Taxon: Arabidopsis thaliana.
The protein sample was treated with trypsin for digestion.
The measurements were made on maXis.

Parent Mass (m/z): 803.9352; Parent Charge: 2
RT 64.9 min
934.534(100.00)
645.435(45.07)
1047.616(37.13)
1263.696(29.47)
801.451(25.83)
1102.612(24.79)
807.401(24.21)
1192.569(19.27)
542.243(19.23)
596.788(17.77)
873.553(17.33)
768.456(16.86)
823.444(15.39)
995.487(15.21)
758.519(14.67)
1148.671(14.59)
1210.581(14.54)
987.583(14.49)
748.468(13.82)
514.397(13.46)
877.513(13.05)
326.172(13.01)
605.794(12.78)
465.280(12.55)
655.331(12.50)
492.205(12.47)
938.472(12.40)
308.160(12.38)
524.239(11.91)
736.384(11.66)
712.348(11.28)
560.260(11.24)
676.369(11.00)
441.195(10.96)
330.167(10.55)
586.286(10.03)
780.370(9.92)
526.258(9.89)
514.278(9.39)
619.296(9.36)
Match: ETIDTLGETFLVLR
Confidence in the match: very likely
Modifications: none; Chemical formula: C72H119N17O24; Calculated mass: 1605.8614 Da; Error: -3.4 ppm; Intensity explained: 41%; Backbone bonds with an ion: 6 of 13; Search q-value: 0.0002; Neutral mass: 1605.856 Da; Residues whose order the peaks leave open: E1-I3, T9-R14
Assigned peaks: 326.172 b3-H2O, 330.167 internal TID, 441.195 b4-H2O, 542.243 b5-H2O, 560.260 b5, 655.331 b6-H2O, 712.348 b7-H2O, 748.468 y6, 877.513 y7, 934.534 y8, 1047.616 y9, 1148.671 y10, 1263.696 y11